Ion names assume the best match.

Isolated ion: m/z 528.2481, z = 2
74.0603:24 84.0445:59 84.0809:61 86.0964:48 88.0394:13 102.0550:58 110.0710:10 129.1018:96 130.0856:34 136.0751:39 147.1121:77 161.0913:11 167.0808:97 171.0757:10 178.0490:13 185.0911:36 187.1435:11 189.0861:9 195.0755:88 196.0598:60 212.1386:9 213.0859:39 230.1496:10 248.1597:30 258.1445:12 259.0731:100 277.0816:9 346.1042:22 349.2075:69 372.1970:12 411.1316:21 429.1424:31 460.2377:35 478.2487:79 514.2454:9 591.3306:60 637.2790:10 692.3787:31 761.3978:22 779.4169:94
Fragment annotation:
y1 +K 147.1121
y2 +T 248.1597
y3 +T 349.2075
y4 +E 478.2487
y5 +I 591.3306
y6 +T 692.3787
y7 +S 779.4169
b2 +EM(ox) 277.0816
y1-H2O 129.1018
y1-NH3 130.0856
y2-H2O 230.1496
y4-H2O 460.2377
y7-H2O 761.3978
b2-CH4SO 213.0859
b2-H2O 259.0731
b3-H2O 346.1042
b5-CH4SO 514.2454
a1 102.0550
ST-CO internal 161.0913
ST-H2O internal 171.0757
ST internal 189.0861
Imm-T 74.0603
Imm-E-H2O 84.0445
Imm-K-NH3 84.0809
Imm-L/I 86.0964
Best hit: EM(ox)STIETTK
Assignment confidence: 99%
PTMs: oxidation on M2 | Formula: C42H74N10O19S | Monoisotopic mass: 1054.4852 Da | Precursor mass error: -3.4 ppm | Bonds covered: 7 of 8 | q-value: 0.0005 | Protein: Major vault protein (MEDL_1285, A0A8S3PSE1) | Observed mass: 1054.482 Da

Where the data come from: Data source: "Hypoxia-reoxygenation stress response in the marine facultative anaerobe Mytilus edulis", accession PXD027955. The sample comes from Mytilus edulis. Recorded for this sample: material: digestive gland mitochondria; extract: phosphoprotein enrichment; treatment: hypoxia-reoxygenation (10 min anoxia, 15 min reoxygenation). The digestion used trypsin. Data were collected on Q Exactive.